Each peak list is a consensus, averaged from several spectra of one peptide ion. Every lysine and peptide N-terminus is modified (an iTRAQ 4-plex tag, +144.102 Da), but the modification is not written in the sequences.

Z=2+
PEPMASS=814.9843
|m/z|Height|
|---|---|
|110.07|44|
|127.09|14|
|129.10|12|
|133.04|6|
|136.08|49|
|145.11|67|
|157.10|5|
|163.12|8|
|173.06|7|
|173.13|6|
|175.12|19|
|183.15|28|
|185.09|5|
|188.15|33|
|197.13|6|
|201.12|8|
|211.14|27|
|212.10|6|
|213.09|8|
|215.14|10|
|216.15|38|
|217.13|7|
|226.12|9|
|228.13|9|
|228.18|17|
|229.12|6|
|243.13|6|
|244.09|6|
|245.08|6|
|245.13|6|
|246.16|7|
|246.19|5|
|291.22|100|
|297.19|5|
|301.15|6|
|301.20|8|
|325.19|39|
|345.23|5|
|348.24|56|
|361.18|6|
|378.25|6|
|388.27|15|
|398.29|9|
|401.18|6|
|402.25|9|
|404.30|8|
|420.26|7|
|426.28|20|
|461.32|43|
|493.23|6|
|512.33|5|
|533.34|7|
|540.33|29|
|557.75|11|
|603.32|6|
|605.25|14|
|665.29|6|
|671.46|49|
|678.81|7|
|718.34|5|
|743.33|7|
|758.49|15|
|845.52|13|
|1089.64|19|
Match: APLNPFSSPILGK [secure]
Mods: only the fixed ones
Intensity explained: 60%
Residues the ladder does not order: P2-L3, P5-F6, P9-I10
Peak annotations:
y(1): 291.22
y(2): 348.24
y(3): 461.32
y(5): 671.46
y(6): 758.49
y(7): 845.52
y(9): 1089.64
b(1): 216.15
b(3): 426.28
b(4): 540.33
a(1): 188.15
a(3): 398.29
a(4): 512.33
internal-SP-28: 157.10
internal-PL-28: 183.15
internal-SP: 185.09
internal-PL: 211.14
internal-NP: 212.10
internal-PF-28: 217.13
internal-LN: 228.13
internal-PF: 245.13
internal-PLN: 325.19
cleaved tag: 145.11

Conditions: The origin of the sample is Plasmodium falciparum. Dissociation method: HCD.